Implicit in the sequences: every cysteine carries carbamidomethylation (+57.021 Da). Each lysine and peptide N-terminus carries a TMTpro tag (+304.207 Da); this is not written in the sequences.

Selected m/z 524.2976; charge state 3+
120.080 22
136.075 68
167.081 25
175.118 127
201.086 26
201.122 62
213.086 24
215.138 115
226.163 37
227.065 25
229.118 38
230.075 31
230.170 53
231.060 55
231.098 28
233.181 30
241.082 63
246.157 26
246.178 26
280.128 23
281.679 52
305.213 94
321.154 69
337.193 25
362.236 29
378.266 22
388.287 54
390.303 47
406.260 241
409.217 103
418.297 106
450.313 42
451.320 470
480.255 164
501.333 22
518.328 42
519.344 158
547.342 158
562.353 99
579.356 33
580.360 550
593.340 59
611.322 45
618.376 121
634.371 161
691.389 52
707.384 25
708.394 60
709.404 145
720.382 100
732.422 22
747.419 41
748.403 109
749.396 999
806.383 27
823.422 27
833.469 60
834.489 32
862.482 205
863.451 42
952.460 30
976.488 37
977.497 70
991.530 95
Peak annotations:
201.122  internal-ID-CO
226.163  y1 2+
229.118  internal-ID
231.060  internal-DD
281.679  y2-H2O 2+
305.213  tag ion
378.266  a1
406.260  b1
451.320  y1
501.333  b2-H2O
519.344  b2
562.353  y2-H2O
580.360  y2
634.371  b3
691.389  y3-H2O
709.404  y3
749.396  b4
834.489  a5
862.482  b5
991.530  b6
Possible sequences:
1) TIDDLEEK 99%
Mods: only the fixed ones; Formula: C56[13C]14H117N11[15N]4O24; Monoisotopic mass: 1569.8747 Da; Mass error: -2.4 ppm; Intensity explained: 59%; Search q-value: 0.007; Protein: Tropomyosin alpha-4 chain (TPM4, P67936)
Probable second peptide in the scan: LEAENNLAAYR [z=3] - y1 175.118, y3 409.217, y4 480.255, b2 547.342, y5 593.340, b3 618.376, y6 707.384, b4 747.419

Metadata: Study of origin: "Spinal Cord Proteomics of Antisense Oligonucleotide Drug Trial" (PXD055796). The sample was sourced from Homo sapiens. The sample: run type: fraction series; material: spinal cord tissue; extract: high-pH reversed-phase peptide fraction; fraction: 49. The protease here was trypsin. Precursors were fragmented using HCD; instrument: Orbitrap Astral.